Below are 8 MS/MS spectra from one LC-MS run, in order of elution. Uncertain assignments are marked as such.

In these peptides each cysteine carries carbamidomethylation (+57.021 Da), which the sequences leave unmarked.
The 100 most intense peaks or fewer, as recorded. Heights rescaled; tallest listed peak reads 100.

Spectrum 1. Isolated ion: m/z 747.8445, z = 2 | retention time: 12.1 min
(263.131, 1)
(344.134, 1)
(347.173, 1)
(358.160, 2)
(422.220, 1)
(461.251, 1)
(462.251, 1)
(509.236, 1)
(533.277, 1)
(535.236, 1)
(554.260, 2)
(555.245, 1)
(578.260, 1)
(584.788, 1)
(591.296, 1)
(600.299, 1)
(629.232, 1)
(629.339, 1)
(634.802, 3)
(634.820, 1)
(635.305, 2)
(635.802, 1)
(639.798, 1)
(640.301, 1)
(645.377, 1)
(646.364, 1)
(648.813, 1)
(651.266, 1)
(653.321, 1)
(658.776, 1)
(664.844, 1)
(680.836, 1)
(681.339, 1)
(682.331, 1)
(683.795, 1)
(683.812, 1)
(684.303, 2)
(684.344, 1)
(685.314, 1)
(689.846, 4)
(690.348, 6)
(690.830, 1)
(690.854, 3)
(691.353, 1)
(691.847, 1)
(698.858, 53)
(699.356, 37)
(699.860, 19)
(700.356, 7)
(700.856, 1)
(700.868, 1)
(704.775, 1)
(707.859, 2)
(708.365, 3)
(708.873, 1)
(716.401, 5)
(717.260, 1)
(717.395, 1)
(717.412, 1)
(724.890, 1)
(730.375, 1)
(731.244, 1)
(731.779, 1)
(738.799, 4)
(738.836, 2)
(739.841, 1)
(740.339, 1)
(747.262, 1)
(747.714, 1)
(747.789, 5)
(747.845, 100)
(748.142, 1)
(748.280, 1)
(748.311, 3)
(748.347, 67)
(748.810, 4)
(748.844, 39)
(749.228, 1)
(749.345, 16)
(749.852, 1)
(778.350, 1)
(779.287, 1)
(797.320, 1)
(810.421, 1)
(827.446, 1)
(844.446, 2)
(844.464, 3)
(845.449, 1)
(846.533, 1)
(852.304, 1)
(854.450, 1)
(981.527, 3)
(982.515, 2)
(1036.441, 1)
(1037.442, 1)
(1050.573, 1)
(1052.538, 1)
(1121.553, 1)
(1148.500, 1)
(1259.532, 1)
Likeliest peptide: KSMS[Phospho]HQAAIASQR
How sure: 90%
Also possible: KS[Phospho]MSHQAAIASQR, probability 10%
Too few site-determining ions to place the modification firmly.
Protein: Vacuolar protein sorting-associated protein 26B (VPS26B, Q4G0F5)
Residues: 301-313
Order taken from the database: S2-M3, A8-I9, A10-R13
Annotated peaks under the best match: b(3) 347.17 | y(4) 461.25 | y(11)-H3PO4²⁺ 591.30 | y(12)-H3PO4²⁺ 634.82 | y(6) 645.38 | y(12)²⁺ 683.80 | y(12)²⁺+i 684.30 | parent-H3PO4²⁺ 698.86 | parent-H3PO4²⁺+i 699.36 | parent-H3PO4²⁺+2i 699.86 | parent-H3PO4²⁺+3i 700.36 | y(7) 716.40 | parent-H2O²⁺ 738.84 | parent²⁺ 747.85 | b(6) 779.29 | y(8)-NH3 827.45 | y(8) 844.46 | y(9) 981.53 | y(10) 1148.50

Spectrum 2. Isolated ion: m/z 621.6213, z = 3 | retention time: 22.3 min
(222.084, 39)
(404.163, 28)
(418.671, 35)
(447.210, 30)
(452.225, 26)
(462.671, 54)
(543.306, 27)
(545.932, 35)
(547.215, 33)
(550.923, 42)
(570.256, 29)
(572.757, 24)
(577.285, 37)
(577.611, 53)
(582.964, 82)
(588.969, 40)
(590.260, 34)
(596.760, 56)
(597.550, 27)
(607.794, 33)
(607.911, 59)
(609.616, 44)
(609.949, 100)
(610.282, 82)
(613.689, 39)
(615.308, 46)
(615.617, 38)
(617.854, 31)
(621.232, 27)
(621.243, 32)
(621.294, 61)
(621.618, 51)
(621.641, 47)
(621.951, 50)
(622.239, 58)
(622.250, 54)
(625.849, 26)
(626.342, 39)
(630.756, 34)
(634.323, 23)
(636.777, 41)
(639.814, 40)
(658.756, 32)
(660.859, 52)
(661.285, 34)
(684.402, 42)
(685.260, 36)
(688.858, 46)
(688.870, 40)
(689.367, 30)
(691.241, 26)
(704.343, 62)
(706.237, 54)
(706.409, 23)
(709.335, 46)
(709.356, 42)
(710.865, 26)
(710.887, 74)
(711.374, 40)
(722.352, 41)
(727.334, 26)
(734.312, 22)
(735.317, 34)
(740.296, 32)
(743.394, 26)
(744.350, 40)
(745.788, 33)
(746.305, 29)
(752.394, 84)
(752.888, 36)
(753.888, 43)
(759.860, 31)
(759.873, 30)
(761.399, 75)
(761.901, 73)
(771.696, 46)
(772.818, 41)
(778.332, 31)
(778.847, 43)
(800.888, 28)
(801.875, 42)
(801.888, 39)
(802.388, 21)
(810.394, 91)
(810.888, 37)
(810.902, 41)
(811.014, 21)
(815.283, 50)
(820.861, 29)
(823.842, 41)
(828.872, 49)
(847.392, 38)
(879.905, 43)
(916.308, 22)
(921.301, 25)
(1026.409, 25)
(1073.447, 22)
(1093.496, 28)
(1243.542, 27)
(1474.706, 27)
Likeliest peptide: DQTTS[Phospho]TTHINHISTVK
How sure: 80%
Also possible: DQTTSTT[Phospho]HINHISTVK, probability 15%
Too few site-determining ions to place the modification firmly.
Protein: Protein FAM171B (FAM171B, Q6P995)
Residues: 401-416
Annotated peaks under the best match: parent-H3PO4³⁺ 588.97 | parent-H2O³⁺ 615.62 | y(11)²⁺ 625.85 | b(11)²⁺ 658.76 | y(6) 684.40 | y(12)²⁺ 709.36 | y(13)-H3PO4²⁺ 710.89 | y(13)²⁺ 759.87 | y(14)-H3PO4²⁺ 761.40 | y(14)-H3PO4²⁺+i 761.90 | y(14)-NH3²⁺ 801.88 | y(14)²⁺ 810.39 | y(14)²⁺+i 810.90 | b(7) 815.28

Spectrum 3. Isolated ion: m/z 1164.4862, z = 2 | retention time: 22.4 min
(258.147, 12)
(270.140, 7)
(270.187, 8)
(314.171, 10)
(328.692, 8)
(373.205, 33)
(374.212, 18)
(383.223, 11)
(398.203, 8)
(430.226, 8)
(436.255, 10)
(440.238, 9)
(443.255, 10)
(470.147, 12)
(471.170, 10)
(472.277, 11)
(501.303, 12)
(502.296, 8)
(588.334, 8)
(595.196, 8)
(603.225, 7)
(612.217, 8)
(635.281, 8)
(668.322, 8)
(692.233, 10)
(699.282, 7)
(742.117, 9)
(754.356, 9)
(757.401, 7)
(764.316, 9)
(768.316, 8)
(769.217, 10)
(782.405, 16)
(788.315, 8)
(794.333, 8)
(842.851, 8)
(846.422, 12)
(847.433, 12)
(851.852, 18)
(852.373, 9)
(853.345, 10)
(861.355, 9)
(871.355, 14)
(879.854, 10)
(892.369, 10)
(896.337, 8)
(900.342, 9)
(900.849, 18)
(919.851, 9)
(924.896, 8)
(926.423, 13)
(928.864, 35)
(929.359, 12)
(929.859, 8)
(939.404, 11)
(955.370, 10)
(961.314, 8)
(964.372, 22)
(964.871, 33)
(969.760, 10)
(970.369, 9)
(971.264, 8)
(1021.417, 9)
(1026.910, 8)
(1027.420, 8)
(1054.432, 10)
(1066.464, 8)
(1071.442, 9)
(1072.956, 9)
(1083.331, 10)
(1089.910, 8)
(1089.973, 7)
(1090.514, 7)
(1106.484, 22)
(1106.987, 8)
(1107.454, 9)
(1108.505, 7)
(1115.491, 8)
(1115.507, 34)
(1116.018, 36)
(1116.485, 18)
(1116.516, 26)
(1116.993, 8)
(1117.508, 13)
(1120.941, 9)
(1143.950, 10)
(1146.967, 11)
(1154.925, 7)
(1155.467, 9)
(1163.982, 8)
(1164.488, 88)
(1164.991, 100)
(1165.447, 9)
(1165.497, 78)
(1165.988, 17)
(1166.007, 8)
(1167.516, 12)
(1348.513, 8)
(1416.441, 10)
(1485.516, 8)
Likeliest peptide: VSTLAGPSS[Phospho]DDENEEESKPEK
How sure: 55%
Also possible: VSTLAGPS[Phospho]SDDENEEESKPEK, probability 45%
Too few site-determining ions to place the modification firmly.
Protein: E3 ubiquitin-protein ligase HECTD1 (HECTD1, Q9ULT8)
Residues: 624-644
Annotated peaks under the best match: y(2)-H2O 258.15 | b(3)-H2O 270.14 | y(3) 373.21 | y(3)+i 374.21 | b(4)-H2O 383.22 | b(5) 472.28 | y(4) 501.30 | y(5) 588.33 | b(9)-H3PO4 782.41 | y(7) 846.42 | y(15)²⁺ 900.34 | y(15)²⁺+i 900.85 | y(16)-H2O²⁺ 919.85 | y(16)²⁺ 928.86 | y(16)²⁺+i 929.36 | y(16)²⁺+2i 929.86 | y(17)-H2O²⁺ 955.37 | y(17)²⁺ 964.37 | y(17)²⁺+i 964.87 | b(19)²⁺ 1026.91 | b(19)²⁺+i 1027.42 | y(19)²⁺ 1071.44 | parent-H3PO4²⁺ 1115.51 | parent-H3PO4²⁺+i 1116.02 | parent-H3PO4²⁺+2i 1116.52 | parent²⁺ 1164.49 | parent²⁺+i 1164.99 | parent²⁺+2i 1165.50 | parent²⁺+3i 1166.01

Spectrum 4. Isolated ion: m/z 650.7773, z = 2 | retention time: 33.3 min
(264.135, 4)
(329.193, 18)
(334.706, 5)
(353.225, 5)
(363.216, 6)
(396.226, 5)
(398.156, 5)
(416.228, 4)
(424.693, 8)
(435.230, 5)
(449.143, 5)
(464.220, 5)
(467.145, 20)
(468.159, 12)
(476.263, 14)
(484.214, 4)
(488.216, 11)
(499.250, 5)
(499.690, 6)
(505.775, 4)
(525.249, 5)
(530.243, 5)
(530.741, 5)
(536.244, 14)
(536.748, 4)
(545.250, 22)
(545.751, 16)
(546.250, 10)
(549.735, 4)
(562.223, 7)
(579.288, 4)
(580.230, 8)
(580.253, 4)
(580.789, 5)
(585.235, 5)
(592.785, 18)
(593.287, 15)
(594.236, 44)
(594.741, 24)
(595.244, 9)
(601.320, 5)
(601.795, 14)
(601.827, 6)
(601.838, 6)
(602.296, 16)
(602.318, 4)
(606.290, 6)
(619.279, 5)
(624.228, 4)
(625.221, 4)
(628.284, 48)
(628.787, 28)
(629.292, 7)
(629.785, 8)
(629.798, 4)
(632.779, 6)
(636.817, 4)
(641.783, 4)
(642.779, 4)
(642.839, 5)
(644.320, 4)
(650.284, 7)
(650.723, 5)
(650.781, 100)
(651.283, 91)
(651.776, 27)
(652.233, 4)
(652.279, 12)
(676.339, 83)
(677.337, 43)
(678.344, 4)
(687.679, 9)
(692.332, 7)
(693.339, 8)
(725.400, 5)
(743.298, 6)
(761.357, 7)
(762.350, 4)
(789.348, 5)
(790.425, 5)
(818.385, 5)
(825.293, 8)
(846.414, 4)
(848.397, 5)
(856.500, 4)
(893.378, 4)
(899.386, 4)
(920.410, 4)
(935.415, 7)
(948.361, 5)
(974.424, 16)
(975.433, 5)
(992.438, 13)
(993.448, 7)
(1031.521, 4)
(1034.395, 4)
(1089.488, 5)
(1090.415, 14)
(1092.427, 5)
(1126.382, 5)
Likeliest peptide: LPGSSS[Phospho]SEFPGR
How sure: 75%
Also possible: LPGSS[Phospho]SSEFPGR, probability 20%
Too few site-determining ions to place the modification firmly.
Protein: Protein-glucosylgalactosylhydroxylysine glucosidase (PGGHG, Q32M88)
Residues: 693-704
Annotated peaks under the best match: y(3) 329.19 | y(8)-H3PO4²⁺ 424.69 | y(4) 476.26 | y(11)-H3PO4²⁺ 545.25 | y(11)-H3PO4²⁺+i 545.75 | y(11)-H3PO4²⁺+2i 546.25 | y(11)-H2O²⁺ 585.24 | y(11)²⁺ 594.24 | y(11)²⁺+i 594.74 | y(11)²⁺+2i 595.24 | parent-H3PO4²⁺ 601.80 | parent-H3PO4²⁺+i 602.30 | parent²⁺ 650.78 | parent²⁺+i 651.28 | y(6) 692.33 | y(7)-H3PO4 761.36 | b(8) 825.29 | y(8)-H3PO4 848.40 | y(9)-H3PO4 935.42 | y(10)-H3PO4 992.44 | y(10)-H3PO4+i 993.45 | y(11)-H3PO4 1089.49 | y(10) 1090.42

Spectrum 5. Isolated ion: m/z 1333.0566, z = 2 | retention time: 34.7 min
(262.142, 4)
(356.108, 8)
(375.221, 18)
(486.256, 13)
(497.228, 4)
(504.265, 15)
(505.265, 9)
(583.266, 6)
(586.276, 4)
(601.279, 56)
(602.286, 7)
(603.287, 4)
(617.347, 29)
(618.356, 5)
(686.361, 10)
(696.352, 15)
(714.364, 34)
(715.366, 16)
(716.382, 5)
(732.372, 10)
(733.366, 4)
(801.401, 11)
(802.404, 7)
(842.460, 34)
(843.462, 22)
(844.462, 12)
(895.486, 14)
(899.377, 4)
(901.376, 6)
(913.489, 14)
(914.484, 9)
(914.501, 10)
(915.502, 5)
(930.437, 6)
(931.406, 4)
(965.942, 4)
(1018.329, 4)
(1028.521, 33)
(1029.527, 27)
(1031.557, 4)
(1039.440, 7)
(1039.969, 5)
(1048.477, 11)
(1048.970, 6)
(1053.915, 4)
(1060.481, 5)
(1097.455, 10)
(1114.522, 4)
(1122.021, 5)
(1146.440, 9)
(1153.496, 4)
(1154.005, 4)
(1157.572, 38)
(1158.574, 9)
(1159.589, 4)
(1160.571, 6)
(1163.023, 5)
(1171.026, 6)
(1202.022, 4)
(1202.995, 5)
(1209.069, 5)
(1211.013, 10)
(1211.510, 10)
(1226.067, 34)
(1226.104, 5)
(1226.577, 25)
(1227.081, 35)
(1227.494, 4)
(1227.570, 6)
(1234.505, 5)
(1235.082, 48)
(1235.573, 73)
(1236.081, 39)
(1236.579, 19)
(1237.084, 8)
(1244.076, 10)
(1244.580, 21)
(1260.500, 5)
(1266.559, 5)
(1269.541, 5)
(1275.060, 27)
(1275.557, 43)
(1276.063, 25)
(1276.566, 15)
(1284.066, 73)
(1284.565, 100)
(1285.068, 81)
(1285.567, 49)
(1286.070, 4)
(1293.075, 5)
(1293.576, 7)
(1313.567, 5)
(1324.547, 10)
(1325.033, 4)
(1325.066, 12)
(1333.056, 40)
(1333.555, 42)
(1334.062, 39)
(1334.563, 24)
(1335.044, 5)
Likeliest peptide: KVEEDLKADEPS[Phospho]SEES[Phospho]DLEIDK
How sure: 60%
Also possible: KVEEDLKADEPSS[Phospho]EES[Phospho]DLEIDK, probability 35%
Too few site-determining ions to place the modification firmly.
Annotated peaks under the best match: y(2) 262.14 | y(3) 375.22 | b(4) 486.26 | y(4) 504.27 | y(4)+i 505.27 | b(5)-H2O 583.27 | b(5) 601.28 | b(5)+i 602.29 | b(5)+2i 603.29 | y(5) 617.35 | y(5)+i 618.36 | b(6)-H2O 696.35 | b(6) 714.36 | b(6)+i 715.37 | y(6) 732.37 | y(7)-H3PO4 801.40 | y(7)-H3PO4+i 802.40 | b(7) 842.46 | b(7)+i 843.46 | b(7)+2i 844.46 | b(8)-H2O 895.49 | y(7) 899.38 | b(8) 913.49 | y(8)-H3PO4 930.44 | b(9) 1028.52 | b(9)+i 1029.53 | y(19)-NH3²⁺ 1146.44 | b(20)-H3PO4²⁺ 1153.50 | b(20)-H3PO4²⁺+i 1154.01 | b(10) 1157.57 | b(10)+i 1158.57 | b(21)-H3PO4²⁺ 1211.01 | b(21)-H3PO4²⁺+i 1211.51 | y(21)-NH3²⁺ 1260.50 | parent-H3PO4²⁺ 1284.07 | parent-H3PO4²⁺+i 1284.57 | parent-H3PO4²⁺+2i 1285.07 | parent-H3PO4²⁺+3i 1285.57 | parent-NH3²⁺ 1324.55 | parent²⁺ 1333.06 | parent²⁺+i 1333.56 | parent²⁺+2i 1334.06 | parent²⁺+3i 1334.56

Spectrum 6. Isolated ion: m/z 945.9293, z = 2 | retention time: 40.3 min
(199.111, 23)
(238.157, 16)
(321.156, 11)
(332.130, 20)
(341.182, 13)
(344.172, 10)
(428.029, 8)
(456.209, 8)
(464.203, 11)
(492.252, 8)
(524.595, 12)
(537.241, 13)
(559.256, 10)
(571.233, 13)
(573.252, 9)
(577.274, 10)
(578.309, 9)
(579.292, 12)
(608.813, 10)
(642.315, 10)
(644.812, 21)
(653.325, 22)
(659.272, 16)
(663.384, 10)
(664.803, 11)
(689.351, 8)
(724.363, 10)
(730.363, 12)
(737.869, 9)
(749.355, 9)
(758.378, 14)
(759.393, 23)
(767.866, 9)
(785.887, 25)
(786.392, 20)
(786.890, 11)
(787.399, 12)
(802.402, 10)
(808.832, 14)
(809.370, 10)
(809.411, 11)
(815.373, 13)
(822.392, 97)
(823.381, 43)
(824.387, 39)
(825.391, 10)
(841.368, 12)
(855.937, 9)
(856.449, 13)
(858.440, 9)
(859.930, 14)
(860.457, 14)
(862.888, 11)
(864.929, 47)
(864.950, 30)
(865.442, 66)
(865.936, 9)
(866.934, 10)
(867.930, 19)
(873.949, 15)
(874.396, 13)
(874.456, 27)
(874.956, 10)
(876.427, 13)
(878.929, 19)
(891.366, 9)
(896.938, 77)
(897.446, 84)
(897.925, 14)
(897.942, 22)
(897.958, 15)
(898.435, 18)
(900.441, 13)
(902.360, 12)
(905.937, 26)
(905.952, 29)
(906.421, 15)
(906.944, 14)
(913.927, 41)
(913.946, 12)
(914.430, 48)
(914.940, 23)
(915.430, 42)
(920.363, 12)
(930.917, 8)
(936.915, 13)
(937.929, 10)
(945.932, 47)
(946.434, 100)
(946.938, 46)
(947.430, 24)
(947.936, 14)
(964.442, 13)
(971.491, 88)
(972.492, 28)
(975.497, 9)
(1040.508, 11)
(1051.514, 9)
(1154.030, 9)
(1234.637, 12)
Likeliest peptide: M[Oxidation]PSARPPS[Phospho]PPLSSWER
How sure: 90%
Protein: Kinesin-like protein KIF1C (KIF1C, O43896)
Residues: 908-923
Order taken from the database: M1-S3, A4-R5, P6-S8, P10-S12, S13-R16
Annotated peaks: b(3) 332.13 | b(5) 559.26 | y(4) 577.27 | b(12)-H3PO4²⁺ 608.81 | y(6)-H2O 759.39 | y(14)-NH3²⁺ 815.37 | b(8)-H3PO4 822.39 | y(7) 874.46 | parent-H3PO4²⁺ 896.94 | parent-H3PO4²⁺+i 897.45 | parent-H3PO4²⁺+2i 897.94 | b(8)-H2O 902.36 | parent-CH4SO²⁺ 913.93 | parent-CH4SO²⁺+i 914.43 | parent-CH4SO²⁺+2i 914.94 | b(8) 920.36 | parent-H2O²⁺ 936.92 | parent²⁺ 945.93 | parent²⁺+i 946.43 | parent²⁺+2i 946.94 | y(8) 971.49 | y(8)+i 972.49 | y(9)-H3PO4 1040.51 | y(11)-H3PO4 1234.64

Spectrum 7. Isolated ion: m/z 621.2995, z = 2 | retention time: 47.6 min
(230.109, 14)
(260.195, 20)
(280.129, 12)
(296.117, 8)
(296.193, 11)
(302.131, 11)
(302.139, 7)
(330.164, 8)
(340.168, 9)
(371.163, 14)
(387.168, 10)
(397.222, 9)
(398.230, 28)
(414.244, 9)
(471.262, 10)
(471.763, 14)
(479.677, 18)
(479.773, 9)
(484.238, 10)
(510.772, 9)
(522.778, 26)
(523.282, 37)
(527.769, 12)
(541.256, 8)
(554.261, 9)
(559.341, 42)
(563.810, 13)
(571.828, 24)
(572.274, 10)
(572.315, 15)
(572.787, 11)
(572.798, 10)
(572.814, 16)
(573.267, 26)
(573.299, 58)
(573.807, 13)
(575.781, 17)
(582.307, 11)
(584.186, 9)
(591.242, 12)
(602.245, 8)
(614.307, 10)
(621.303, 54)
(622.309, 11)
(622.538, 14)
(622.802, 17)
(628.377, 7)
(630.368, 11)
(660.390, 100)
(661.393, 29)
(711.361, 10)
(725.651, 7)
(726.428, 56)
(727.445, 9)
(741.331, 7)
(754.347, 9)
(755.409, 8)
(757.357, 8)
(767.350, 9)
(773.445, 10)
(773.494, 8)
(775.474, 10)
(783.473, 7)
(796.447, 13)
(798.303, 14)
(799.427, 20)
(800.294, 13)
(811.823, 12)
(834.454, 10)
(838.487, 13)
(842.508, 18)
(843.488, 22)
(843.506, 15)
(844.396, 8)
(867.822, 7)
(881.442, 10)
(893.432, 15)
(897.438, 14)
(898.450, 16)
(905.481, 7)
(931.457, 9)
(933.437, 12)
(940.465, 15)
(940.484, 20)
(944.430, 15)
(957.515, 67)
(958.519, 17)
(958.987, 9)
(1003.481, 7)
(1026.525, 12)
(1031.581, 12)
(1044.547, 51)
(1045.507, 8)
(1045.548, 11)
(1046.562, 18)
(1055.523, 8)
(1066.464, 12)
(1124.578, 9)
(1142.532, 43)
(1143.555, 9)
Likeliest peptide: VSDS[Phospho]LTDLALK
How sure: 99%
Protein: Activating signal cointegrator 1 complex subunit 3 (ASCC3, Q8N3C0)
Residues: 2192-2202
Order taken from the database: L8-A9, L10-K11
Annotated peaks: y(2) 260.20 | b(3) 302.14 | b(4)-H3PO4 371.16 | b(5)-H3PO4 484.24 | y(10)-H3PO4²⁺ 522.78 | y(5) 559.34 | parent-H3PO4²⁺ 572.32 | parent-H3PO4²⁺+i 572.81 | parent²⁺ 621.30 | y(6) 660.39 | y(6)+i 661.39 | y(7) 773.49 | b(7) 798.30 | y(8)-H3PO4 842.51 | y(8)-H3PO4+i 843.51 | y(8) 940.48 | y(9)-H3PO4 957.52 | y(9)-H3PO4+i 958.52 | y(10)-H3PO4 1044.55 | y(10)-H3PO4+i 1045.55 | y(9) 1055.52 | y(10) 1142.53

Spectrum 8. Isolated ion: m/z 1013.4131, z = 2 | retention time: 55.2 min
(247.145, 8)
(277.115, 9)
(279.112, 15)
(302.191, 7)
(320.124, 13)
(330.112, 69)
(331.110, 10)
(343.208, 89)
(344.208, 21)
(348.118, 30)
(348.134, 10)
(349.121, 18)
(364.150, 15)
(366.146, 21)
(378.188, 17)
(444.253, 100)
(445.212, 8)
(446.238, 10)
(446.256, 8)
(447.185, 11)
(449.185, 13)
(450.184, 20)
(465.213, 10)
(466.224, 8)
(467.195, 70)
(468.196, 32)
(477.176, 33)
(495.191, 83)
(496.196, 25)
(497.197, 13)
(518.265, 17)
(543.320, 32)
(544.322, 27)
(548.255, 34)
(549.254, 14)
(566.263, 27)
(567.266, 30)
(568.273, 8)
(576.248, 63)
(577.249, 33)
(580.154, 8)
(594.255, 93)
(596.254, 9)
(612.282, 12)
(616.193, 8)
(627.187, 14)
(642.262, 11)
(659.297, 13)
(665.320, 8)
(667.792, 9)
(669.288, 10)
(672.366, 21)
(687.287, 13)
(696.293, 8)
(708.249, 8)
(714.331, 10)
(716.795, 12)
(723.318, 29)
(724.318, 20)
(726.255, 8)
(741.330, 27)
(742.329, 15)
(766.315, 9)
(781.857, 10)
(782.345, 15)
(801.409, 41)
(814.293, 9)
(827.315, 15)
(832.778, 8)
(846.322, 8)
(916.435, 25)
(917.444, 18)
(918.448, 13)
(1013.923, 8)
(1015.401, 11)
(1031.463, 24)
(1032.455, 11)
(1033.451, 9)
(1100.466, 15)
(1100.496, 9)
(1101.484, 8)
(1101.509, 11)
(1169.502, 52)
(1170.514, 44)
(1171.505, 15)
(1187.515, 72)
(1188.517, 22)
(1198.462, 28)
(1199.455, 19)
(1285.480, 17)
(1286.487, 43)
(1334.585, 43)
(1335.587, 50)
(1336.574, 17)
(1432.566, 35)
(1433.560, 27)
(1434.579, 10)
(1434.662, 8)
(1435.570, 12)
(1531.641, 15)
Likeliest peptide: ESMFVFSS[Phospho]DDEEVTPAR
How sure: 98%
Protein: Sestrin-1 (SESN1, Q9Y6P5)
Residues: 307-323
Order taken from the database: E1-M3, P15-R17
Annotated peaks: int(FV) 247.15 | a(3) 320.12 | b(3)-H2O 330.11 | y(3) 343.21 | y(3)+i 344.21 | b(3) 348.12 | int(SMF-H2O) 348.13 | int(SMF) 366.15 | y(4) 444.25 | int(SMFV) 465.21 | a(4) 467.20 | a(4)+i 468.20 | b(4)-H2O 477.18 | b(4) 495.19 | b(4)+i 496.20 | b(4)+2i 497.20 | y(5) 543.32 | a(5) 566.26 | b(5)-H2O 576.25 | b(5)-H2O+i 577.25 | b(5) 594.26 | y(12)-H3PO4²⁺ 667.79 | y(6) 672.37 | y(12)²⁺ 716.80 | b(6)-H2O 723.32 | b(6)-H2O+i 724.32 | b(6) 741.33 | b(6)+i 742.33 | y(13)²⁺ 766.32 | y(7) 801.41 | y(8) 916.44 | y(8)+i 917.44 | y(8)+2i 918.45 | y(9) 1031.46 | y(10)-H3PO4 1100.50 | y(11)-H3PO4 1187.52 | y(11)-H3PO4+i 1188.52 | y(10) 1198.46 | y(11) 1285.48 | y(12)-H3PO4 1334.59 | y(12)-H3PO4+i 1335.59 | y(12) 1432.57 | y(12)+i 1433.56 | y(13) 1531.64

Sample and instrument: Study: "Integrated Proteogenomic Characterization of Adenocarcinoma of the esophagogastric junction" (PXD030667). Sampled organism(s): Homo sapiens. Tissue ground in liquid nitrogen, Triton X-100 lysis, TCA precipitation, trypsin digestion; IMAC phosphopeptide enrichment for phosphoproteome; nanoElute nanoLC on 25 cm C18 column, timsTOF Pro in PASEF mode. The proteins had been digested by trypsin.